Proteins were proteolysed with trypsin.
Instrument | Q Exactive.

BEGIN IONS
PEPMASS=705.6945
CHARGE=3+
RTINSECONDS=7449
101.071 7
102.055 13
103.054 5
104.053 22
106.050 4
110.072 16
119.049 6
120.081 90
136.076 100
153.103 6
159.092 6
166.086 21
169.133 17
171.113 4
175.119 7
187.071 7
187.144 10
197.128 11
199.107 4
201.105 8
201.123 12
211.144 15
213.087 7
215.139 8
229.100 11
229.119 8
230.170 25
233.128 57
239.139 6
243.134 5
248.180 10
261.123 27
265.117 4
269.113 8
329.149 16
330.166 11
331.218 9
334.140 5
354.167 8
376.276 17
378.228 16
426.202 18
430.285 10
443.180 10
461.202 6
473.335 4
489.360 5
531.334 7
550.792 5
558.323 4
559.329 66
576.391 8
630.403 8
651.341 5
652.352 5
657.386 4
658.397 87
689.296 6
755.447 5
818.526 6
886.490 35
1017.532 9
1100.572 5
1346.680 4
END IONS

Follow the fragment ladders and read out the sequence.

Precursor m/z 705.6945 at 3+ works out to 2114.062 Da neutral mass.

From a start of water plus a proton (19.018), the y ions read from the C-terminal end:
y1 166.086: +147.068 = F
y2 329.149: +163.063 = Y
y3 426.202: +97.053 = P
The gap from the last y ion to the whole peptide (MH+) is 1688.87, which corresponds to an unread stretch

In the b series, reading runs from the N-terminus and begins at a proton (1.007):
b1 331.218: +330.211 = T with the terminal +229.16
b2 430.285: +99.067 = V
b3 559.329: +129.044 = E
b4 658.397: +99.068 = V
b5 755.447: +97.050 = P
b6 886.490: +131.043 = M
b7 1017.532: +131.042 = M
b? 1346.680: +329.148 = an unread stretch

From b 1346.680, y 426.202 and the neutral mass: 343.19 = an unread stretch

That gives [+229.1629]-TVEVPMM{329.148}{343.19}PYF; these steps do not settle the rest.

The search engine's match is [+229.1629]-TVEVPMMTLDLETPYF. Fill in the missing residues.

TLD accounts for the 329.148 gap (calc. 329.159).
LET accounts for the 343.19 gap (calc. 343.174).
Peptide mass: 2114.052 Da (calculated).

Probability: 99%
Ion assignments:
immonium E: 102.055
immonium M: 104.053
immonium F: 120.081
immonium Y: 136.076
y1: 166.086
internal VP-CO: 169.133
internal TP-CO: 171.113
internal TL-CO: 187.144
internal VP: 197.128
internal TP: 199.107
internal PM-CO: 201.105
internal VE-CO: 201.123
internal TL: 215.139
internal PM: 229.100
internal VE: 229.119
intact tag: 230.170
internal PY-CO: 233.128
internal LE: 243.134
internal PY: 261.123
y2: 329.149
internal TLD: 330.166
b1: 331.218
y3: 426.202
b2: 430.285
a3: 531.334
b3: 559.329
a4: 630.403
b4: 658.397
internal PMMTLD: 689.296
b5: 755.447
b6: 886.490
b7: 1017.532
b8-H2O: 1100.572
b10: 1346.680